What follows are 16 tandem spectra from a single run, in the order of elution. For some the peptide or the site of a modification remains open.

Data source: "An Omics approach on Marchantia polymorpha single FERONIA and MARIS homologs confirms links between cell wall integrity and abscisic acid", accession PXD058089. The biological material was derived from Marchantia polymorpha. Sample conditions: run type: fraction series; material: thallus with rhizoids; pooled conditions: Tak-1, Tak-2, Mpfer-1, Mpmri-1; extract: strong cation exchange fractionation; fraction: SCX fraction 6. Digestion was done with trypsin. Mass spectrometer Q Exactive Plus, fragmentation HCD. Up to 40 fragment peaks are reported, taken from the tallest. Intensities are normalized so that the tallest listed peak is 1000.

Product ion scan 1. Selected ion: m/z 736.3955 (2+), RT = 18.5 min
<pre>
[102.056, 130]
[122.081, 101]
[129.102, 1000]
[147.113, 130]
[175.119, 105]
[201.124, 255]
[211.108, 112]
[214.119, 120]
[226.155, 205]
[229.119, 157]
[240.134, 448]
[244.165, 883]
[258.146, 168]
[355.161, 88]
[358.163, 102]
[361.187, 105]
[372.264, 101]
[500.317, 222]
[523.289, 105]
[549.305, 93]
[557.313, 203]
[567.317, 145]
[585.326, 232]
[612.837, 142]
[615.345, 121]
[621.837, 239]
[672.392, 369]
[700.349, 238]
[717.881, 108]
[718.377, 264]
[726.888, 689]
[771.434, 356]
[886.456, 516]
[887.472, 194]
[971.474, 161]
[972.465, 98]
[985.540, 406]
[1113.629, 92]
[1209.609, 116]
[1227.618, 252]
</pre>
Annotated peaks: 147.11 is y1+ | 244.17 is y2+ | 372.26 is y3+ | 500.32 is y4+ | 615.35 is y5+ | 771.43 is y7+ | 886.46 is y8+ | 985.54 is y9+ | 1113.63 is y10+ | 557.31 is y10++ | 621.84 is y11++ | 229.12 is b2+ | 358.16 is b3+ | 585.33 is b5+ | 700.35 is b6+ | 971.47 is b9+ | 1227.62 is b11+ | 129.10 is y1-H2O+ | 226.16 is y2-H2O+ | 612.84 is y11-H2O++ | 211.11 is b2-H2O+ | 567.32 is b5-H2O+ | 1209.61 is b11-H2O+ | 102.06 is a1+ | 201.12 is a2+ | 726.89 is p-H2O++ | 240.13 is int. EK-H2O | 258.15 is int. EK
Shortlist:
- EVEKVDGVDQKPK as its M+1 isotope - confident
Calculated mass: 1469.7726 Da
Backbone bonds with an ion: 10 of 12
Precursor neutral mass: 1470.776 Da (M+1 peak)
Order taken from the database: E1-V2, G7-V8

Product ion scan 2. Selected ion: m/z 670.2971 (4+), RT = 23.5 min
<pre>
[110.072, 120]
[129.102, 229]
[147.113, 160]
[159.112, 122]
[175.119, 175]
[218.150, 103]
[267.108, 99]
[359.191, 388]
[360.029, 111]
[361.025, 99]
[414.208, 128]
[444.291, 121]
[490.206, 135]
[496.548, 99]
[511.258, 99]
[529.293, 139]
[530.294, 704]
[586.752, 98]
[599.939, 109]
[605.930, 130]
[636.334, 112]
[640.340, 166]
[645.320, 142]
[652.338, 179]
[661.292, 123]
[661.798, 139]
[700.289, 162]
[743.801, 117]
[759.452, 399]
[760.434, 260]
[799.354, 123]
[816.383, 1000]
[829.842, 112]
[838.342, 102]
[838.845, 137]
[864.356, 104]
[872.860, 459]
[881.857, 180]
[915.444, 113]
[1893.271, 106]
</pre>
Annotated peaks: 147.11 is y1+ | 218.15 is y2+ | 530.29 is y5+ | 645.32 is y6+ | 816.38 is y8+ | 915.44 is y9+ | 267.11 is b2+ | 586.75 is b10++ | 838.34 is b17++ | 881.86 is b18++ | 129.10 is y1-H2O+ | 799.35 is y8-NH3+ | 700.29 is b13-H2O++ | 743.80 is b14-H2O++ | 829.84 is b17-NH3++ | 872.86 is b18-H2O++ | 110.07 is immonium H | 838.85 is b17++ isotope
Shortlist:
- HEM(ox)VKDEATDSGTSGGGSVGNDPNTAK as its M+1 isotope - fairly confident
Calculated mass: 2676.1569 Da
Backbone bonds with an ion: 9 of 26
Precursor neutral mass: 2677.159 Da (M+1 peak)
Order taken from the database: H1-E2, M3-D10, S11-G17, G20-N21, P23-T25

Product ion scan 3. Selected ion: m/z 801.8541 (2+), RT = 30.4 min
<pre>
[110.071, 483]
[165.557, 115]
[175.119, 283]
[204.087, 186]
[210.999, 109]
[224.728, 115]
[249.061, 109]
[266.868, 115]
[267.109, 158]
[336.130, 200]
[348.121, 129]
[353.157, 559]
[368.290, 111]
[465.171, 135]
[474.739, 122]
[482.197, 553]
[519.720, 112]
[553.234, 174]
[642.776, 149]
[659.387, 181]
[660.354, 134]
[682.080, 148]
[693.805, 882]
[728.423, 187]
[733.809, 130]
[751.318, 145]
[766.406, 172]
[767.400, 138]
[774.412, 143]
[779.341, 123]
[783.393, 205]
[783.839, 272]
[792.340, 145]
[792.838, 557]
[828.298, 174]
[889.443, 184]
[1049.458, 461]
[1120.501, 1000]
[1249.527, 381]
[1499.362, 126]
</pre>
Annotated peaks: 175.12 is y1+ | 659.39 is y7+ | 774.41 is y8+ | 889.44 is y9+ | 1049.46 is y10+ | 1120.50 is y11+ | 1249.53 is y12+ | 693.81 is y13++ | 353.16 is b3+ | 482.20 is b4+ | 553.23 is b5+ | 828.30 is b7+ | 336.13 is b3-NH3+ | 465.17 is b4-NH3+ | 792.34 is p-H2O++ | 792.84 is p-NH3++ | 267.11 is int. HE | 110.07 is immonium H
Shortlist:
- TNHEAC(cam)DDAASAALR as its M+1 isotope - confident
Calculated mass: 1600.6900 Da
Backbone bonds with an ion: 8 of 14
Precursor neutral mass: 1601.694 Da (M+1 peak)
Order taken from the database: T1-N2, A9-L14

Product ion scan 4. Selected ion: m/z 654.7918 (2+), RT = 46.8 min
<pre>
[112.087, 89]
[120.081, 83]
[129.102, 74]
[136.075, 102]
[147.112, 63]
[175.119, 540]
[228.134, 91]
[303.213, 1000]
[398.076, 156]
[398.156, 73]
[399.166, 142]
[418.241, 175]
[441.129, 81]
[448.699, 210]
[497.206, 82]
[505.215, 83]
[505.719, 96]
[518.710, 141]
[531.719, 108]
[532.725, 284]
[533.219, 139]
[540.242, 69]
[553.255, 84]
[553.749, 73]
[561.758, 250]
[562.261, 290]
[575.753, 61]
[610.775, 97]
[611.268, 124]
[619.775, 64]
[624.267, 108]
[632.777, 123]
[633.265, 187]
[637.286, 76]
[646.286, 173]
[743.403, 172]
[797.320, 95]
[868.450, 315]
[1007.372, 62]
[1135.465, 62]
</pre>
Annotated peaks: 175.12 is y1+ | 303.21 is y2+ | 418.24 is y3+ | 505.22 is y8++ | 561.76 is y9++ | 112.09 is immonium R-NH3 | 505.72 is y8++ isotope | 562.26 is y9++ isotope
Shortlist:
- ADLNVPLDDKR plus an iron(III) ion in place of three protons (+52.911 Da), site not determined - fairly confident
Precursor neutral mass: 1307.569 Da

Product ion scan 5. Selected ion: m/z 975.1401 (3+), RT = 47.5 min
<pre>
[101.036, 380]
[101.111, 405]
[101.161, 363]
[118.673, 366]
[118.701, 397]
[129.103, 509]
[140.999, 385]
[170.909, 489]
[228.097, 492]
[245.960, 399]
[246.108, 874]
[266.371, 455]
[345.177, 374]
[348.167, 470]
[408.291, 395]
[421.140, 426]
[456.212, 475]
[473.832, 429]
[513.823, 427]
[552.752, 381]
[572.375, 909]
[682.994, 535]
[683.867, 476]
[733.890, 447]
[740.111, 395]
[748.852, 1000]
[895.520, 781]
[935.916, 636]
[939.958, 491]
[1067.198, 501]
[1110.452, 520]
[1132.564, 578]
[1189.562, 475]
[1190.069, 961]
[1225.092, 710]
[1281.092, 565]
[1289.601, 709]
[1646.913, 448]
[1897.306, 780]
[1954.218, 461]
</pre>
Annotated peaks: 572.38 is y5+ | 895.52 is y8+ | 1132.56 is y22++ | 1189.56 is y23++ | 1225.09 is y24++ | 1289.60 is y25++ | 246.11 is b3+ | 345.18 is b4+ | 129.10 is y1-H2O+ | 733.89 is y14-H2O++ | 1281.09 is y25-NH3++ | 228.10 is b3-H2O+ | 456.21 is b5-H2O+ | 1190.07 is y23++ isotope
Shortlist:
- TGSVEANGNVDTGHVGTSTDQPPEPSIKK as its M+1 isotope - fairly confident
- TGSVEAN(deam)GNVDTGHVGTSTDQPPEPSIKK - doubtful
The extra dalton could be deamidation or an isotope peak.
Calculated mass: 2921.4003 Da
Backbone bonds with an ion: 7 of 28
Precursor neutral mass: 2922.398 Da (M+1 peak)
Order taken from the database: T1-S3, G8-Q21, P22-E24, P25-K29

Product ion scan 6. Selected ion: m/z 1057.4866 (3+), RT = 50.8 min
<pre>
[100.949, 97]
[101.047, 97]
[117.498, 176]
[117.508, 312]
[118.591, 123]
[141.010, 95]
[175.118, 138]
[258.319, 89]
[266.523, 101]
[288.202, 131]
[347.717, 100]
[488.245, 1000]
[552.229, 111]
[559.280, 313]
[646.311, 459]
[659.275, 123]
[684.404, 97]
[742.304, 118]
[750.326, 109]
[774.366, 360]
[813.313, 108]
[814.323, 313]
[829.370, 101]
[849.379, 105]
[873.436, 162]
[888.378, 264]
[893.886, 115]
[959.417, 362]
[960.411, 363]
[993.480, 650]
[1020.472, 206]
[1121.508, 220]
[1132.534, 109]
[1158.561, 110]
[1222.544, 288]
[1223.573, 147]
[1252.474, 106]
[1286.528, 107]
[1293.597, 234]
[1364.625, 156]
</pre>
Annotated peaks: 175.12 is y1+ | 488.25 is y4+ | 559.28 is y5+ | 646.31 is y6+ | 774.37 is y7+ | 873.44 is y8+ | 1020.47 is y9+ | 1121.51 is y10+ | 1293.60 is y12+ | 1364.63 is y13+ | 659.28 is b6+ | 888.38 is b8+ | 959.42 is b9+ | 1158.56 is y11-CH4SO+ | 742.30 is b7-H2O+ | 893.89 is b18-H2O++
Shortlist:
- FSHDTATQAPTETTGSTAAATTM(ox)VQSAPSER as its M+2 isotope - fairly confident
Calculated mass: 3167.4313 Da
Backbone bonds with an ion: 13 of 30
Precursor neutral mass: 3169.438 Da (M+2 peak)
Order taken from the database: F1-A6, T7-Q8, P10-A18, A20-T21, P28-E30

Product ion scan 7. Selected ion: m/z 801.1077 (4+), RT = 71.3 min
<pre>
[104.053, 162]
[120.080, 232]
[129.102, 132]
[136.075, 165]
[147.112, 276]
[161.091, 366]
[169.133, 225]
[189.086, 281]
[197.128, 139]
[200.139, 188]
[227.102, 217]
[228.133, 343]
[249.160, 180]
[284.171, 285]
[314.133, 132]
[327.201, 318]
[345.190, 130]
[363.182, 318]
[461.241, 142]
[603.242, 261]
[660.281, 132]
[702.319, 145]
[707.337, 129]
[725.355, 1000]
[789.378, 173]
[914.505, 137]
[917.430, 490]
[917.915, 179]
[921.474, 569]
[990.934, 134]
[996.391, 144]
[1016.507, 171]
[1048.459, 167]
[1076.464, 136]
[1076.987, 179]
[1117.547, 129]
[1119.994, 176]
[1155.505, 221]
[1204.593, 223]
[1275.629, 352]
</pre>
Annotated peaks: 147.11 is y1+ | 284.17 is y2+ | 725.36 is y6+ | 363.18 is y6++ | 921.47 is y8+ | 461.24 is y8++ | 990.93 is y17++ | 1119.99 is y20++ | 1155.51 is y21++ | 189.09 is b2+ | 660.28 is b7+ | 1048.46 is b11+ | 129.10 is y1-H2O+ | 161.09 is a2+ | 169.13 is int. VP-CO | 197.13 is int. VP | 227.10 is int. PE | 314.13 is int. SPE | 603.24 is int. PESSAM | 104.05 is immonium M | 120.08 is immonium F
Shortlist:
- TSPESSAMVASGNFSMDNHNDVPVPQTDHK as its M+2 isotope - fairly confident
Calculated mass: 3198.3982 Da
Backbone bonds with an ion: 10 of 29
Precursor neutral mass: 3200.402 Da (M+2 peak)
Order taken from the database: T1-S2, P3-A7, M8-V9, G12-N13, F14-V22, P23-V24, P25-D28

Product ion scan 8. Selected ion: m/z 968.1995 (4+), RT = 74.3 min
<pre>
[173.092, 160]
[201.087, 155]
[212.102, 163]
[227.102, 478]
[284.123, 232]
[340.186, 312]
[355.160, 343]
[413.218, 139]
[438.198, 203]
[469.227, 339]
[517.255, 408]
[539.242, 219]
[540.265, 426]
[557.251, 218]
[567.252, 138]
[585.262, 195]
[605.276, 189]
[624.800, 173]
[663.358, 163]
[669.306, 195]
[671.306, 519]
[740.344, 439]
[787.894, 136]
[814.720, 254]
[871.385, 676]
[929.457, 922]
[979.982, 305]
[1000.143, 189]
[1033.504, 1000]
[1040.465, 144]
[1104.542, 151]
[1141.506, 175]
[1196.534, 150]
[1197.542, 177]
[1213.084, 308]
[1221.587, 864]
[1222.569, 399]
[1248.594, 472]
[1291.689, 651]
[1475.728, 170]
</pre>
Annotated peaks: 413.22 is y3+ | 663.36 is y5+ | 1033.50 is y9+ | 517.26 is y9++ | 1104.54 is y10+ | 1248.59 is y12+ | 624.80 is y12++ | 1475.73 is y15+ | 787.89 is y16++ | 929.46 is y19++ | 979.98 is y20++ | 1221.59 is y25++ | 814.72 is y25+++ | 201.09 is b2+ | 540.27 is b5+ | 669.31 is b6+ | 740.34 is b7+ | 871.39 is b8+ | 173.09 is a2+ | 212.10 is int. PN | 227.10 is int. EP | 284.12 is int. PAD | 340.19 is int. PEL | 469.23 is int. EPEL | 585.26 is int. PNSNAT | 671.31 is int. PELEAM
Shortlist:
- AEPELEAMPEQ(deam)TTPNSNATPADVGGIGSAPASDLHHEK - doubtful
- AEPELEAMPEQTTPNSNATPADVGGIGSAPASDLHHEK as its M+1 isotope - doubtful
- AEPELEAMPEQTTPNSN(deam)ATPADVGGIGSAPASDLHHEK - doubtful
- AEPELEAMPEQTTPN(deam)SNATPADVGGIGSAPASDLHHEK - doubtful
The extra dalton could be deamidation or an isotope peak.
Precursor neutral mass: 3868.769 Da

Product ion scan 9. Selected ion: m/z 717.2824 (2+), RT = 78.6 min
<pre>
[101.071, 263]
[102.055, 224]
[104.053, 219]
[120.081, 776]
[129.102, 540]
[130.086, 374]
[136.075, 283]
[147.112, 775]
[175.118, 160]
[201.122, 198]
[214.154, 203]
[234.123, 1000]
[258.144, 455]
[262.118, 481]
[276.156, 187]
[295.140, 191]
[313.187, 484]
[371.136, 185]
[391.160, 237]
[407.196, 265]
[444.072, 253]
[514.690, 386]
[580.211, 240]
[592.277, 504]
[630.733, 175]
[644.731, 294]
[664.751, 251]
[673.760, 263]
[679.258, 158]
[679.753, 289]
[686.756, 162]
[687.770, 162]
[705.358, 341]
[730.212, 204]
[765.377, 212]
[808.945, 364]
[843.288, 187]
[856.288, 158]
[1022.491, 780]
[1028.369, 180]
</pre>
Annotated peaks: 147.11 is y1+ | 276.16 is y2+ | 407.20 is y3+ | 592.28 is y5+ | 705.36 is y6+ | 262.12 is b2+ | 391.16 is b3+ | 129.10 is y1-H2O+ | 130.09 is y1-NH3+ | 258.14 is y2-H2O+ | 234.12 is a2+ | 101.07 is immonium Q | 102.06 is immonium E | 104.05 is immonium M | 120.08 is immonium F
Shortlist:
- NFEGLDLGQMEK + an iron(III) ion in place of three protons (+52.911 Da) (site open) - fairly confident
Precursor neutral mass: 1432.550 Da

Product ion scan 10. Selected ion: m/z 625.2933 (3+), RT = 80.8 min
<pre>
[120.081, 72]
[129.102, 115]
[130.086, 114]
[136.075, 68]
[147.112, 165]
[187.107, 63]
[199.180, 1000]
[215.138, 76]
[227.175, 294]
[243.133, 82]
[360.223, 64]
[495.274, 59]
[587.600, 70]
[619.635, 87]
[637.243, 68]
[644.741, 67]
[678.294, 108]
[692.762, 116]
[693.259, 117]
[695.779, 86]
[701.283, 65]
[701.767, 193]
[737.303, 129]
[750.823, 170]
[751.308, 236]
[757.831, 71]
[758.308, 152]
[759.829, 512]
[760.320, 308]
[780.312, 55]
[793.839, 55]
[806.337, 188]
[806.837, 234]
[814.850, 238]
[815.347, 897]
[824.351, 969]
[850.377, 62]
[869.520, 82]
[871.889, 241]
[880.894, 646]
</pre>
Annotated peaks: 147.11 is y1+ | 360.22 is y3+ | 678.29 is y12++ | 759.83 is y13++ | 824.35 is y14++ | 880.89 is y15++ | 587.60 is y15+++ | 227.18 is b2+ | 129.10 is y1-H2O+ | 130.09 is y1-NH3+ | 750.82 is y13-H2O++ | 815.35 is y14-H2O++ | 871.89 is y15-H2O++ | 199.18 is a2+ | 215.14 is int. LE-CO | 243.13 is int. LE | 136.08 is immonium Y
Shortlist:
- LLEYGNMLVAEQDNVK with a calcium ion in place of two protons (+37.947 Da); the site is not settled - tentative
Precursor neutral mass: 1872.858 Da

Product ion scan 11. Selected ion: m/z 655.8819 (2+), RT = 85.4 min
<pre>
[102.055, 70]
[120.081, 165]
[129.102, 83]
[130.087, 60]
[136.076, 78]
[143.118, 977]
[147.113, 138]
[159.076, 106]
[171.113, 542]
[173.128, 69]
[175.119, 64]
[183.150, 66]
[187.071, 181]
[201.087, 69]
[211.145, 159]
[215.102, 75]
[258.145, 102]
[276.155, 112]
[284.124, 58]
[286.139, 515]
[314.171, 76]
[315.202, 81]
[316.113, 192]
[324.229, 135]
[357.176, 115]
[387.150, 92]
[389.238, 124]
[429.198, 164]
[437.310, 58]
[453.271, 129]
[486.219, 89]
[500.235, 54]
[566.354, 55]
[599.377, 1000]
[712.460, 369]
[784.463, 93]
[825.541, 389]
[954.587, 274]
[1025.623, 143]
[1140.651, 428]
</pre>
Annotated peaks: 147.11 is y1+ | 276.16 is y2+ | 389.24 is y3+ | 599.38 is y5+ | 712.46 is y6+ | 825.54 is y7+ | 954.59 is y8+ | 1025.62 is y9+ | 1140.65 is y10+ | 171.11 is b2+ | 286.14 is b3+ | 357.18 is b4+ | 486.22 is b5+ | 129.10 is y1-H2O+ | 130.09 is y1-NH3+ | 143.12 is a2+ | 258.15 is a3+ | 159.08 is int. DA-CO | 183.15 is int. LP-CO | 187.07 is int. DA | 201.09 is int. AQ(deam) | 211.15 is int. LP | 215.10 is int. VD | 314.17 is int. AQ(deam)L | 316.11 is int. DAQ(deam) | 324.23 is int. LLP | 429.20 is int. DAQ(deam)L | 437.31 is int. LLPL | 453.27 is int. Q(deam)LLP | 102.06 is immonium E
Shortlist:
- AVDAQ(deam)LLPLIEK - confident
Calculated mass: 1309.7493 Da
Backbone bonds with an ion: 9 of 11
Precursor neutral mass: 1309.749 Da
Order taken from the database: A1-V2, P8-L9

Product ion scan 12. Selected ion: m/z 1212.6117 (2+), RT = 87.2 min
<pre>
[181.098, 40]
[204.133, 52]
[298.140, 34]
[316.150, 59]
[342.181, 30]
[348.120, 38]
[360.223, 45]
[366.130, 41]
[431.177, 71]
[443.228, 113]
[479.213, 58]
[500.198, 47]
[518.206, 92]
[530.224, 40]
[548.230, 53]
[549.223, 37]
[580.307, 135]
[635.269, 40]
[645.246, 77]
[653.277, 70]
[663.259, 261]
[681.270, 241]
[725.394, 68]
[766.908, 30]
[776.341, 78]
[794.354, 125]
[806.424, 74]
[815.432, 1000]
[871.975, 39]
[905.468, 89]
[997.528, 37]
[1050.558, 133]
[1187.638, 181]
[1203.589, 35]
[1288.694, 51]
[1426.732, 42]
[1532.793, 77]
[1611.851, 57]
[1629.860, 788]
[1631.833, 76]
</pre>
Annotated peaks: 204.13 is y2+ | 360.22 is y4+ | 580.31 is y6+ | 905.47 is y9+ | 1187.64 is y12+ | 1288.69 is y13+ | 1532.79 is y15+ | 766.91 is y15++ | 1629.86 is y16+ | 815.43 is y16++ | 871.98 is y17++ | 316.15 is b3+ | 431.18 is b4+ | 518.21 is b5+ | 681.27 is b6+ | 794.35 is b7+ | 1611.85 is y16-H2O+ | 806.42 is y16-H2O++ | 298.14 is b3-H2O+ | 500.20 is b5-H2O+ | 663.26 is b6-H2O+ | 776.34 is b7-H2O+ | 653.28 is a6+ | 1203.59 is p-NH3++ | 342.18 is int. PPF | 348.12 is int. DSY-H2O | 366.13 is int. DSY | 443.23 is int. PPFT | 479.21 is int. LDSY
Shortlist:
- DSLDSYIPPFTPGKPLDGYGVGK as its M+1 isotope - confident
Calculated mass: 2422.2056 Da
Backbone bonds with an ion: 12 of 22
Precursor neutral mass: 2423.209 Da (M+1 peak)
Order taken from the database: D1-L3, P9-F10, P12-K14, P15-D17, G18-Y19, G20-V21, G22-K23

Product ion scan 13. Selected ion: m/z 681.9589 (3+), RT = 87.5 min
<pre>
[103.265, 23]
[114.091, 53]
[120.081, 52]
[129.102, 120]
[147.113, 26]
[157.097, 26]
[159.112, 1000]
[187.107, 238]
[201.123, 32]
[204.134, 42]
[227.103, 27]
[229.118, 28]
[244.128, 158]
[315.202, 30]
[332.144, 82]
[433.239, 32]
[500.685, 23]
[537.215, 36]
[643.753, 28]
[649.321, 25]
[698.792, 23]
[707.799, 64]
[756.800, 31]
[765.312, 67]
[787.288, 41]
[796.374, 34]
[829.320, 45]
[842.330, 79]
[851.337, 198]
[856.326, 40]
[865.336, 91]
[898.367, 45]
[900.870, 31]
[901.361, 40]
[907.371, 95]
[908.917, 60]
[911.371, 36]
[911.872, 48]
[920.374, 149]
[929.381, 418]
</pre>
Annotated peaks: 147.11 is y1+ | 204.13 is y2+ | 433.24 is y5+ | 796.37 is y8+ | 765.31 is y14++ | 851.34 is y16++ | 900.87 is y17++ | 929.38 is y18++ | 187.11 is b2+ | 244.13 is b3+ | 129.10 is y1-H2O+ | 756.80 is y14-NH3++ | 842.33 is y16-H2O++ | 920.37 is y18-H2O++ | 159.11 is a2+ | 157.10 is int. VG | 120.08 is immonium F
Shortlist:
- SVGVGDDAFNTFFSETGAGK with a calcium ion in place of two protons (+37.947 Da) (unlocalised) - tentative
Precursor neutral mass: 2042.855 Da

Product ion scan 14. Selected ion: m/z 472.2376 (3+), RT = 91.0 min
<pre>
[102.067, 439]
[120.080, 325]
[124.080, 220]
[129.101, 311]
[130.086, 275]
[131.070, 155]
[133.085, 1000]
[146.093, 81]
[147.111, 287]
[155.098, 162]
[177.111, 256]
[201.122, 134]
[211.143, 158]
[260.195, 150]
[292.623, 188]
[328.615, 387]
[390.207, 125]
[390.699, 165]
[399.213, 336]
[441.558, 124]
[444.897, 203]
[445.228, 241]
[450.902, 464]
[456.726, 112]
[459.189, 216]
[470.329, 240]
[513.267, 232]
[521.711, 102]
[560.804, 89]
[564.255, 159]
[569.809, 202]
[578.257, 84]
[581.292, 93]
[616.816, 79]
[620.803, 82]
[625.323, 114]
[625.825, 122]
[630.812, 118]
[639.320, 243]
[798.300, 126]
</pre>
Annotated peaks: 147.11 is y1+ | 260.20 is y2+ | 470.33 is y4+ | 456.73 is y8++ | 513.27 is y9++ | 569.81 is y10++ | 798.30 is b7+ | 129.10 is y1-H2O+ | 130.09 is y1-NH3+ | 560.80 is y10-H2O++ | 625.32 is y11-H2O++ | 450.90 is p-CH4SO+++ | 120.08 is immonium F | 625.83 is y11-H2O++ isotope
Shortlist:
- M(ox)ELIDAAFPLLK and a calcium ion in place of two protons (+37.947 Da), position not fixed by the fragments - fairly confident
Precursor neutral mass: 1413.691 Da

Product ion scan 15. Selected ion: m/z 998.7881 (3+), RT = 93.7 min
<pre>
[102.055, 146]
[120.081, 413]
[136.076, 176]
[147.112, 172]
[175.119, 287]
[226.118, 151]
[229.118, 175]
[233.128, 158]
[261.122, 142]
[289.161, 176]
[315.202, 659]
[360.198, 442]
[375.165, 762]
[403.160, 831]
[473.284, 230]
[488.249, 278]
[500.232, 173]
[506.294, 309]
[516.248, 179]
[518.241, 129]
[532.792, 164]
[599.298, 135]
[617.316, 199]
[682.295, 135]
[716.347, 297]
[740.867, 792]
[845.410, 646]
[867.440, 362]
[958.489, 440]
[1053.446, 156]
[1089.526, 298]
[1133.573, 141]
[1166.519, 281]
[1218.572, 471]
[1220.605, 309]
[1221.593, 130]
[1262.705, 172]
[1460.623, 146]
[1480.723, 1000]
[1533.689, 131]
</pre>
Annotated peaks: 175.12 is y1+ | 289.16 is y2+ | 360.20 is y3+ | 473.28 is y4+ | 845.41 is y7+ | 958.49 is y8+ | 1089.53 is y9+ | 1218.57 is y10+ | 518.24 is b5+ | 617.32 is b6+ | 1460.62 is b13+ | 500.23 is b5-H2O+ | 599.30 is b6-H2O+ | 102.06 is immonium E
Shortlist:
- SSLTEVDQEEDNISEVEMIENEIANR as its M+1 isotope - leaning
- SSLTEVDQEEDN(deam)ISEVEMIENEIANR - doubtful
The extra dalton could be deamidation or an isotope peak.
Precursor neutral mass: 2993.342 Da (M+1 peak)

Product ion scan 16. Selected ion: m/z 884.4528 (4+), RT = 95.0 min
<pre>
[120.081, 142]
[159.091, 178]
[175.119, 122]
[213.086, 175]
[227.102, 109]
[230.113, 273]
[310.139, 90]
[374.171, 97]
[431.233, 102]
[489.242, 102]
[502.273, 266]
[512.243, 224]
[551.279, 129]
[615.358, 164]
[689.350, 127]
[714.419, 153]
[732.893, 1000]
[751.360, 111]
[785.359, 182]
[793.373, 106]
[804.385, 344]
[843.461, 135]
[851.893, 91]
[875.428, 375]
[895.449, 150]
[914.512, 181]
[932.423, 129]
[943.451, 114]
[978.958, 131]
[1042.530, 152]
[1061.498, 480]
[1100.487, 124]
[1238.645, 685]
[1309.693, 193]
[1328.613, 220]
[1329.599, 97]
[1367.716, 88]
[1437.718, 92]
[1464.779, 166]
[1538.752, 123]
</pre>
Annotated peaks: 175.12 is y1+ | 431.23 is y3+ | 502.27 is y4+ | 615.36 is y5+ | 714.42 is y6+ | 843.46 is y7+ | 914.51 is y8+ | 1367.72 is y12+ | 1464.78 is y13+ | 732.89 is y13++ | 1100.49 is b11+ | 1328.61 is b13+ | 943.45 is b18++ | 978.96 is b19++ | 310.14 is int. PPD | 374.17 is int. PEF | 551.28 is int. PPDIQ | 120.08 is immonium F
Shortlist:
- ATSHPPPPAEDIDPEFLAALPPDIQAEVLAQQR as its M+1 isotope - fairly confident
Calculated mass: 3532.7838 Da
Backbone bonds with an ion: 13 of 32
Precursor neutral mass: 3533.782 Da (M+1 peak)
Order taken from the database: A1-D11, I12-D13, P14-A18, P22-Q25